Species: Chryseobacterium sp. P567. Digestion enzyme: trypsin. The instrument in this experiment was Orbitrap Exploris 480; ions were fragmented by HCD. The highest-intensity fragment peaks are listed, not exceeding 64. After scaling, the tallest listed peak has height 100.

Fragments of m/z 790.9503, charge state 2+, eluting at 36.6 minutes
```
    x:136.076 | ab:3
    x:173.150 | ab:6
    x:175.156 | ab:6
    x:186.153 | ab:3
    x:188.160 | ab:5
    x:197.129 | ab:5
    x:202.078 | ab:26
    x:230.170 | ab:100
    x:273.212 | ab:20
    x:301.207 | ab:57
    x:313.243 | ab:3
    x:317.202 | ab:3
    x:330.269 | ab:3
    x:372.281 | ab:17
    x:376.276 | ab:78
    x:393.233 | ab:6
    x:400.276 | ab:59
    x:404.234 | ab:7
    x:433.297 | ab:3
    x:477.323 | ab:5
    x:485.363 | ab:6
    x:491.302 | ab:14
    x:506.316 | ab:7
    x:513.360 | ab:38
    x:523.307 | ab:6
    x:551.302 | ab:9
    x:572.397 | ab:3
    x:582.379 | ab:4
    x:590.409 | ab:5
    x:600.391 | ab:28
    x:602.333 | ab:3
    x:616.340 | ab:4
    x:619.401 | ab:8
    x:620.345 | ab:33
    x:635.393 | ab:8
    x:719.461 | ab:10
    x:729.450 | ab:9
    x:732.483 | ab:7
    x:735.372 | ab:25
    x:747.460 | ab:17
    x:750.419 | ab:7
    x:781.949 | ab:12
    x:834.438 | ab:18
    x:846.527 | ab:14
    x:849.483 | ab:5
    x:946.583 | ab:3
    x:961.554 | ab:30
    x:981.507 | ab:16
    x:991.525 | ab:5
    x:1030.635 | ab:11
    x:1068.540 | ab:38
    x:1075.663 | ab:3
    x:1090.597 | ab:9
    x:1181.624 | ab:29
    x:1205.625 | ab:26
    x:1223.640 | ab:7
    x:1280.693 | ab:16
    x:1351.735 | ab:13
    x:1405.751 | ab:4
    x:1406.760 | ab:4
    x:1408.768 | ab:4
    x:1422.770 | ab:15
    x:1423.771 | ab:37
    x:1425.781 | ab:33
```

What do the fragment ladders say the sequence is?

The 2+ precursor ion, m/z 790.9503, has neutral mass 1579.886 Da.

Reading from the C-terminal end, the y series starts at water plus a proton (19.018):
y1 376.276: +357.258 = K(+229.16)
y2 491.302: +115.026 = D
y3 620.345: +129.043 = E
y4 735.372: +115.027 = D
y5 834.438: +99.066 = V
y6 981.507: +147.069 = F
y7 1068.540: +87.033 = S
y8 1181.624: +113.084 = L/I
y9 1280.693: +99.069 = V
Beyond the last y ion, up to the whole peptide (MH+): 300.20 = A with the terminal +229.16

b ions in order from the N-terminus, measured from a proton (1.007):
b1 301.207: +300.200 = A with the terminal +229.16
b2 400.276: +99.069 = V
b3 513.360: +113.084 = L/I
b4 600.391: +87.031 = S
b5 747.460: +147.069 = F
b6 846.527: +99.067 = V
b7 961.554: +115.027 = D
b8 1090.597: +129.043 = E
b9 1205.625: +115.028 = D
(MH+ - H2O) less the final b ion: 357.26 = K(+229.16)

The spectrum is assigned to [TMT6plex]-AVLSFVDEDK[TMT6plex], calculated mass 1579.886 Da. The ladders do not distinguish L from I.

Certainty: 99%
Peaks accounted for:
230.17 → intact tag
273.21 → a1
301.21 → b1
372.28 → a2
376.28 → y1
400.28 → b2
485.36 → a3
491.30 → y2
513.36 → b3
572.40 → a4
582.38 → b4-H2O
600.39 → b4
602.33 → y3-H2O
620.35 → y3
719.46 → a5
729.45 → b5-H2O
735.37 → y4
747.46 → b5
781.95 → precursor-H2O++
834.44 → y5
846.53 → b6
961.55 → b7
981.51 → y6
1068.54 → y7
1090.60 → b8
1181.62 → y8
1205.63 → b9
1280.69 → y9